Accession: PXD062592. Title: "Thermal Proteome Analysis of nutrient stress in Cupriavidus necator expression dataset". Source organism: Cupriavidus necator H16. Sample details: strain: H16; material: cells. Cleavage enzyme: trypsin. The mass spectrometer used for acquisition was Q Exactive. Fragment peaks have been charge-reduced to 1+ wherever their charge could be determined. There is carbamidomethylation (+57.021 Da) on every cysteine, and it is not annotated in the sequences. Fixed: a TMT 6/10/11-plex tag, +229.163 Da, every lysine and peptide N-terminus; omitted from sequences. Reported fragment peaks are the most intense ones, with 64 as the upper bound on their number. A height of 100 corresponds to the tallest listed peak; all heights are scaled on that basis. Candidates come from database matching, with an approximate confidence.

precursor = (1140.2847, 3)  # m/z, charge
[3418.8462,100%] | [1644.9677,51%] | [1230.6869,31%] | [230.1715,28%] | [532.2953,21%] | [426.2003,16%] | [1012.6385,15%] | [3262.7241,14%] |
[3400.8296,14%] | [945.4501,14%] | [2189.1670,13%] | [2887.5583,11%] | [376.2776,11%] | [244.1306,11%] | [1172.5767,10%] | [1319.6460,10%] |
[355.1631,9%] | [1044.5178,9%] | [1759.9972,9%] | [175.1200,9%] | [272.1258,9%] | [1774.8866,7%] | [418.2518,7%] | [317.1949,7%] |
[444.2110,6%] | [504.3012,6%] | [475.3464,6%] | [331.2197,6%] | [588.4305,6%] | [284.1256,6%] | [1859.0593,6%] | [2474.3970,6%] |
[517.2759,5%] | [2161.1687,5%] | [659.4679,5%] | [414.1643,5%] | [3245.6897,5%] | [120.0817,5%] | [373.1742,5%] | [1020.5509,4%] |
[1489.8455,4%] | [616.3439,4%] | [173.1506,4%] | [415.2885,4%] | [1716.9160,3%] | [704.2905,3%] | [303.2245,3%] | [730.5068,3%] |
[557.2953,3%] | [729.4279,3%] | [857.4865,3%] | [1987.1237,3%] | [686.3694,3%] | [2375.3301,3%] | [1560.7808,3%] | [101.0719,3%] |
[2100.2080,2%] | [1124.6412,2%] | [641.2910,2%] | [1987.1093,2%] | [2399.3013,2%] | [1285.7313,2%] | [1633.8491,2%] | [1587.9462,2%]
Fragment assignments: 175.1200: y1 +R, 317.1949: y3 +AA, 517.2759: y5 +AE, 616.3439: y6 +V, 729.4279: y7 +L, 857.4865: y8 +Q, 1020.5509: y9 +Y, 1230.6869: y11 +PL, 1587.9462: y12 +K, 1644.9677: y13 +G, 1759.9972: y14 +D, 1859.0593: y15 +V, 1987.1237: y16 +Q, 2100.2080: y17 +L, 2375.3301: y19 +QF, 2474.3970: y20 +V, 2887.5583: y25, 331.2197: b1 +T, 418.2518: b2 +S, 532.2953: b3 +N, 686.3694: b5 +PG, 945.4501: b8 +GSD, 1044.5178: b9 +V, 1172.5767: b10 +Q, 1319.6460: b11 +F, 1560.7808: b13 +LQ, 1774.8866: b15 +VD, 2189.1670: b17 +GK, 2399.3013: b19 +PL, 303.2245: a1, 504.3012: a3, 2161.1687: a17, 3418.8462: precursor, 272.1258: int. VDG, 414.1643: int. PGGSD, 415.2885: int. GK, 101.0719: imm Q, 120.0817: imm F, 230.1715: intact tag
Likeliest peptide: TSNPGGSDVQFLQVDGKPLYQLVAEAAR
Confidence in the match: 99%
Modified residues: only the fixed ones | Molecular formula: C146[13C]8H246N38[15N]2O47 | Error: +0.7 ppm | Bond coverage: 21 of 27 | Protein match: Orotidine 5'-phosphate decarboxylase (pyrF, Q0K6Y9) | Observed mass: 3417.832 Da